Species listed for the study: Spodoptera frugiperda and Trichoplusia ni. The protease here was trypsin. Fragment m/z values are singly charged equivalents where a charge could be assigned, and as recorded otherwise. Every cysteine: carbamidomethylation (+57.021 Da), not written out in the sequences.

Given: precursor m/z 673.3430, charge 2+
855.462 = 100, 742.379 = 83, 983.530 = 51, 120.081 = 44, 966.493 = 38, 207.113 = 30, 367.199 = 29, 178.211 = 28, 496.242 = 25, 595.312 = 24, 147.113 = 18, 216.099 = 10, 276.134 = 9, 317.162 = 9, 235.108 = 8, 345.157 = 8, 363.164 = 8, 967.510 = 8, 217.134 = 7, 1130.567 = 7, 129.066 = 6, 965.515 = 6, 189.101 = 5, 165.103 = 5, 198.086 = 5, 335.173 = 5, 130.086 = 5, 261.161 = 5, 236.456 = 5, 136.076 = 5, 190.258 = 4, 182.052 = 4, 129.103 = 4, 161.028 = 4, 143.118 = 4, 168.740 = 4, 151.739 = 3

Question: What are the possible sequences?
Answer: AGSFQLFVEGYK [99%]

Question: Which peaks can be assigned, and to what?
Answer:
y1 +K	147.113
y3 +GY	367.199
y4 +E	496.242
y5 +V	595.312
y6 +F	742.379
y7 +L	855.462
y8 +Q	983.530
b2 +AG	129.066
b3 +S	216.099
b4 +F	363.164
y1-H2O	129.103
y1-NH3	130.086
y8-H2O	965.515
y8-NH3	966.493
b3-H2O	198.086
b4-H2O	345.157
a4	335.173
int SF-CO	207.113
int SF	235.108
int LF	261.161
int FQ	276.134
imm(F)	120.081
imm(Y)	136.076